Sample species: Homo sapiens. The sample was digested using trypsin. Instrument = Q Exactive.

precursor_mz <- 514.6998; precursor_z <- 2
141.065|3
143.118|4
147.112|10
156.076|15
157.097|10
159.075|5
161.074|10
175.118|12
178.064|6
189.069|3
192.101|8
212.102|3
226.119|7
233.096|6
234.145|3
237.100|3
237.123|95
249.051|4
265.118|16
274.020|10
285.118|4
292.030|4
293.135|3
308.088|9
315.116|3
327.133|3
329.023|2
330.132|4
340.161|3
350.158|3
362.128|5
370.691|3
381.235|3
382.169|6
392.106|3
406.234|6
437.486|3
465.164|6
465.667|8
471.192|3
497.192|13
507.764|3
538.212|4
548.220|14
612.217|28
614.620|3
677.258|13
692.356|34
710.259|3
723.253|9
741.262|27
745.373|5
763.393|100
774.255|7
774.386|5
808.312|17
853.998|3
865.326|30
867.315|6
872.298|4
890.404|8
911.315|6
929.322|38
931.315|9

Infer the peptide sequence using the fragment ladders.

Given a precursor m/z of 514.6998 and a charge of 2+, the neutral mass equals 1027.385 Da.

Reading from the C-terminal end, the y series starts at water plus a proton (19.018):
y1 156.076: +137.058 = H
y2 293.135: +137.059 = H
y3 350.158: +57.023 = G
y4 497.192: +147.034 = M(+15.99)
y5 612.217: +115.025 = D
y6 741.262: +129.045 = E
y7 872.298: +131.036 = M
y8 929.322: +57.024 = G
From the final y ion to the full peptide (MH+): 99.07 = V

The match is the peptide VGMEDM[+15.9949]GHH. Its calculated mass is 1027.385 Da.

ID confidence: 0.99
Annotation: {"y1": 156.08, "b2": 157.10, "y2": 293.14, "y3": 350.16, "y6-H2O++": 362.13, "y8++": 465.16, "y4": 497.19, "y5-CH4SO": 548.22, "y5": 612.22, "y6-CH4SO": 677.26, "y6-H2O": 723.25, "y6": 741.26, "y8-CH4SO": 865.33, "y7": 872.30, "y8-H2O": 911.32, "y8": 929.32}